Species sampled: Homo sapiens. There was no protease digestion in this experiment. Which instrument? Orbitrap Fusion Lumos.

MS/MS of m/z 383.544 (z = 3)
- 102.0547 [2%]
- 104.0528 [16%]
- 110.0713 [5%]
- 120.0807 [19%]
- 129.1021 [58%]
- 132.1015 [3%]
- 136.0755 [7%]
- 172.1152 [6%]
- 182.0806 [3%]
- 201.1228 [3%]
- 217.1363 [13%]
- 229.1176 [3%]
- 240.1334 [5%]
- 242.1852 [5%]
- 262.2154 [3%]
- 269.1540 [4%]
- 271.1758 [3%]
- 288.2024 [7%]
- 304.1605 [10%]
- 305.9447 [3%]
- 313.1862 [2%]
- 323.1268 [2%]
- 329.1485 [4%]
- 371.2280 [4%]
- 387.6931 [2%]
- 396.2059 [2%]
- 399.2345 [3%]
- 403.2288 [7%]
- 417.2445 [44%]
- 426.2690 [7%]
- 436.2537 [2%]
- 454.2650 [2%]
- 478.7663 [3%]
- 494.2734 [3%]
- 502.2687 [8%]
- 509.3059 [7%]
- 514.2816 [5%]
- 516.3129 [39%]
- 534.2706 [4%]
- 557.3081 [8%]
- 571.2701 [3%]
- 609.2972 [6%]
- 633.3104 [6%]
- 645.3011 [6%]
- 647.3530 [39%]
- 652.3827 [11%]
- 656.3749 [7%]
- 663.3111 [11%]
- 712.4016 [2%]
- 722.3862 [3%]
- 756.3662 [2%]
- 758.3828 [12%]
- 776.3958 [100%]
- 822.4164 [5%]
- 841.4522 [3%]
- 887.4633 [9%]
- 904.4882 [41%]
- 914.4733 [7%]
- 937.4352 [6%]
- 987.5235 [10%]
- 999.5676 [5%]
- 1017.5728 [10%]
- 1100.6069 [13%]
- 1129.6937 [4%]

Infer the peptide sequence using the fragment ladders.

Converting the precursor at m/z 383.544 (3+) to neutral mass gives 1147.610 Da.

From a start of water plus a proton (19.018), the y ions read from the C-terminal end:
y1 132.1015: +113.0837 = L/I
y2 288.2024: +156.1009 = R
y3 417.2445: +129.0421 = E
y4 516.3129: +99.0684 = V
y5 647.3530: +131.0401 = M
y6 776.3958: +129.0428 = E
y7 904.4882: +128.0924 = K
y8 1017.5728: +113.0846 = L/I
The whole peptide (MH+) lies 131.04 above the last y ion, matching M

b fragments, read from the N-terminus, starting with one proton (1.007):
b? 502.2687: +501.2614 = a gap (residues unknown)
b? 633.3104: +131.0417 = M

Result: MLKEMVERL, 1147.609 Da (calculated). The mass differences alone cannot distinguish L from I.

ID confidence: 0.99
Ions assigned:
imm. E: 102.0547
imm. M: 104.0528
y1: 132.1015
int VE-CO: 201.1228
a2: 217.1363
int VE: 229.1176
int LK: 242.1852
y2-NH3: 271.1758
y2: 288.2024
int LKE: 371.2280
y3-H2O: 399.2345
y3: 417.2445
b4: 502.2687
y4: 516.3129
b5: 633.3104
y5: 647.3530
y6-H2O: 758.3828
y6: 776.3958
y7-NH3: 887.4633
y7: 904.4882
y8-H2O: 999.5676
y8: 1017.5728